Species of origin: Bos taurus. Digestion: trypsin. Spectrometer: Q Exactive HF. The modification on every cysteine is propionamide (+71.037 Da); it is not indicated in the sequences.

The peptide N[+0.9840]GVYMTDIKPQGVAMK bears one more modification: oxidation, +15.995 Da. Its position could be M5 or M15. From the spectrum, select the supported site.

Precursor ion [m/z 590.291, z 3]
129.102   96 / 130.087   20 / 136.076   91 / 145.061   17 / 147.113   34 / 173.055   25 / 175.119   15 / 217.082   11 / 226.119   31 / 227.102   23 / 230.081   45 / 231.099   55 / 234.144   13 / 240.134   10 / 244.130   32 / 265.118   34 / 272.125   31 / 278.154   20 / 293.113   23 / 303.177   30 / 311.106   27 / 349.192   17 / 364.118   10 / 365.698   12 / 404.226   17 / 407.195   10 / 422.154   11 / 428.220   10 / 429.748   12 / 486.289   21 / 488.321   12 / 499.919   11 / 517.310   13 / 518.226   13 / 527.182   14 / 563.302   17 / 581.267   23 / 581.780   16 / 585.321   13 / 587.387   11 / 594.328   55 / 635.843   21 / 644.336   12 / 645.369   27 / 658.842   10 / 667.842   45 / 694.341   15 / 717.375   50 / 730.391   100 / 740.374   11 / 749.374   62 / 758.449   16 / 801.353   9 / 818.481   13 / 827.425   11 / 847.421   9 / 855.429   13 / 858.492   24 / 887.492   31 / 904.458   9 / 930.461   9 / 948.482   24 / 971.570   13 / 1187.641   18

Supporting ion data: y11^2 at 594.328, y7 at 730.391 and y8 at 858.492. Fit: M5, not M15. The residue carrying it is M5: N[+0.9840]GVYM[+15.9949]TDIKPQGVAMK.

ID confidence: 0.98
Fragment annotation: y1 +K (147.11), y2 +M (278.15), y3 +A (349.19), y7 (730.39), y7^2 (365.70), y8 +K (858.49), y8^2 (429.75), y9 +I (971.57), y9^2 (486.29), y11 +TD (1187.64), y11^2 (594.33), y12^2 +M[+15.9949] (667.84), y13^2 +Y (749.37), y13^3 (499.92), y15^2 +GV (827.43), b2 +N[+0.9840]G (173.06), b3 +V (272.13), y1-H2O (129.10), y1-NH3 (130.09), y11-H2O^2 (585.32), y12-CH4SO^2 (635.84), y12-H2O^2 (658.84), y13-CH4SO^2 (717.38), y13-H2O^2 (740.37), b5-CH4SO (518.23), a2 (145.06), a3 (244.13), internal TD (217.08), internal PQ (226.12), internal YM[+15.9949] (311.11), internal M[+15.9949]TD (364.12), internal YM[+15.9949]TD (527.18), immonium Y (136.08)